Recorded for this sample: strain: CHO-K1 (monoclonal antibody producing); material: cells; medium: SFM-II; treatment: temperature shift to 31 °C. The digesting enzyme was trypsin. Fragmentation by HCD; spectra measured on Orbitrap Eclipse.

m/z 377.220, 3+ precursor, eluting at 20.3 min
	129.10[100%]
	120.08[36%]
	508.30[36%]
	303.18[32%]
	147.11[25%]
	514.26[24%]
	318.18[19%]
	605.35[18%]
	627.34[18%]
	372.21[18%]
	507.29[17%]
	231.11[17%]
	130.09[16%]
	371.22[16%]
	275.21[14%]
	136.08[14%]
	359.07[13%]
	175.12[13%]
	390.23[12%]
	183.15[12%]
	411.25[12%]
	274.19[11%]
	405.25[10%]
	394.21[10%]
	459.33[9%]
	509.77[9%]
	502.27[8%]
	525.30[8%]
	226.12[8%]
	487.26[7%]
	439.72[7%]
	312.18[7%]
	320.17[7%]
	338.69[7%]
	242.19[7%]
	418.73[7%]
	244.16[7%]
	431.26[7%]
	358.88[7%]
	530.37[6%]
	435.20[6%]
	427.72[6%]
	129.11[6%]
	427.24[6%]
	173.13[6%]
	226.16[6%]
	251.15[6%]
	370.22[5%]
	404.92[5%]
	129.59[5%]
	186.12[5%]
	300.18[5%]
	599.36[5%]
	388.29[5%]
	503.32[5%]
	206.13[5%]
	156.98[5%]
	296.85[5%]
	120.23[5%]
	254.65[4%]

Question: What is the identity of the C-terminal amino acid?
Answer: It is arginine (R).

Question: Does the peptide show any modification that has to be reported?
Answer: No reportable modification.

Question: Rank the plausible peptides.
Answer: EGKPLPPHVR, probability 0.99

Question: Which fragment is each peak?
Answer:
- imm. R, 129.11
- y1, 175.12
- y3++, 206.13
- y4++, 254.65
- y2, 274.19
- y5++, 303.18
- parent-H2O+++, 371.22
- b4-H2O, 394.21
- y3, 411.25
- b5-H2O, 507.29
- y4, 508.30
- b5, 525.30
- y5, 605.35
Probably mixed in: VREELIDKK (3+, m/z 377.22): y1 147.11, y2 275.21, y3 390.23, y4 503.32, b4 514.26, b5 627.34